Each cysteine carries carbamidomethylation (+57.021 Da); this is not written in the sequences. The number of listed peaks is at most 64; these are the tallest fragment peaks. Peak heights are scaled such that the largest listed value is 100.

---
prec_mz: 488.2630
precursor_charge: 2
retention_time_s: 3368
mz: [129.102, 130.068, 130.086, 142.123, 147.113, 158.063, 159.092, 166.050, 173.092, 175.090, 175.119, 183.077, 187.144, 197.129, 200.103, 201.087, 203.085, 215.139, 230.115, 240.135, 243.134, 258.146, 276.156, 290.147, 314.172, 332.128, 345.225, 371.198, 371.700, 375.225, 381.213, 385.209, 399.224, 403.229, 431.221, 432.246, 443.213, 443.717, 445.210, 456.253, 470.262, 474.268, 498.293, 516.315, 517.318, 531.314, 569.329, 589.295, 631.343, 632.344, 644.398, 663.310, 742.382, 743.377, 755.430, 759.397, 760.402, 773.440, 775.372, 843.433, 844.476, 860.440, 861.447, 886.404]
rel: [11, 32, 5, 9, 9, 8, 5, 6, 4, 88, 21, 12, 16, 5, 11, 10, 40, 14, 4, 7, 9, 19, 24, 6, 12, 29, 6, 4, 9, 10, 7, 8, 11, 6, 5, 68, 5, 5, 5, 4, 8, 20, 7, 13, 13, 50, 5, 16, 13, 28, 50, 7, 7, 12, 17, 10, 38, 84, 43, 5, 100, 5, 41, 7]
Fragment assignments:
ion	m/z
y8	844.476
a2	175.090
y7	773.440
y4	432.246
y5	531.314
y6	644.398
b2	203.085
b3	332.128
y2	276.156
y2-H2O	258.146
y7-H2O	755.430
internal AE-H2O	183.077
internal AEL	314.172
y1-H2O	129.102
internal ELVG	399.224
internal AE	201.087
y3	375.225
y1	147.113
internal EL	243.134
internal VGVE	385.209
b4	445.210
y1-NH3	130.086
internal AE-CO	173.092
Sequence: MAELVGVEK (99%)
Calculated monoisotopic mass: 974.5107 Da; Error: +0.8 ppm; Share of listed intensity explained: 58%; Backbone bonds with an ion: 8 of 8; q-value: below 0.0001
Looks chimeric with: ITQDLLDR, 2+, precursor 487.27. Ions: y1 175.119, b2 215.139, y2 290.147, y3 403.229, y4 516.315, y5 631.343, y6 759.397

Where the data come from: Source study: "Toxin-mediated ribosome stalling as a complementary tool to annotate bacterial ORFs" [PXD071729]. Organism(s): Mycobacterium tuberculosis H37Rv. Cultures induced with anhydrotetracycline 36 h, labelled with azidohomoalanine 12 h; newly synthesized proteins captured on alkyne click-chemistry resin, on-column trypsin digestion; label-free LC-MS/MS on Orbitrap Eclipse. Cleaved with trypsin. For these measurements the instrument was Orbitrap Eclipse.